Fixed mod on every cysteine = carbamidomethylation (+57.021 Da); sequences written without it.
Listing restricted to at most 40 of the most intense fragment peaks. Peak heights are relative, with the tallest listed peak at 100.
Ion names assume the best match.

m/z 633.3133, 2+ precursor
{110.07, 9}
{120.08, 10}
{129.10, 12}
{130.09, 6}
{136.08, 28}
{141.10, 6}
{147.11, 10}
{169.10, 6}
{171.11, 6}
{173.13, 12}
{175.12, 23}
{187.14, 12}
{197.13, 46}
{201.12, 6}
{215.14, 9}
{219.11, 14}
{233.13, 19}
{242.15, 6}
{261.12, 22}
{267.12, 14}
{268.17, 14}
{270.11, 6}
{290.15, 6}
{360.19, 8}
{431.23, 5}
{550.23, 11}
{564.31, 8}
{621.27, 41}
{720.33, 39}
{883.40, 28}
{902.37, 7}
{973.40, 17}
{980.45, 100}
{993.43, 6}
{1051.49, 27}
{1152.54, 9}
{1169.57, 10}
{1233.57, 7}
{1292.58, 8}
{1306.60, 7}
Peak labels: 175.12 y1 +R; 290.15 y2 +D; 550.23 y4 +ME; 621.27 y5 +A; 720.33 y6 +V; 883.40 y7 +Y; 980.45 y8 +P; 1051.49 y9 +A; 1152.54 y10 +T; 215.14 b2 +LT; 197.13 b2-H2O; 268.17 b3-H2O; 187.14 a2; 141.10 int(AP-CO); 169.10 int(AP); 171.11 int(VA); 233.13 int(PY-CO); 261.12 int(PY); 360.19 int(PYV); 431.23 int(APYV); 136.08 imm(Y)
Matches: {"LTAPYVAMEDR": "99%"}
Modifications: none
Molecular formula: C55H88N14O18S
Precursor error: -0.1 ppm
Matched intensity: 73%
Bonds covered: 9 of 10
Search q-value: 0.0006
Source protein: MYND-type domain-containing protein (Tb07.21H15.320, Q57XS7)
Protein's organism: Trypanosoma brucei
Measured neutral mass: 1264.612 Da
Stretches of unproven order: M8-E9

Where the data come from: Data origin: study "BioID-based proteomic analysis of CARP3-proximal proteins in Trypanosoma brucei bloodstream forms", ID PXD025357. This sample is of Trypanosoma brucei origin. Sample conditions: material: cells; time: bloodstream form. Digestion of the proteins employed trypsin. The instrument used was Q Exactive. Fragments with a clear isotope pattern were recalculated as singly charged ions.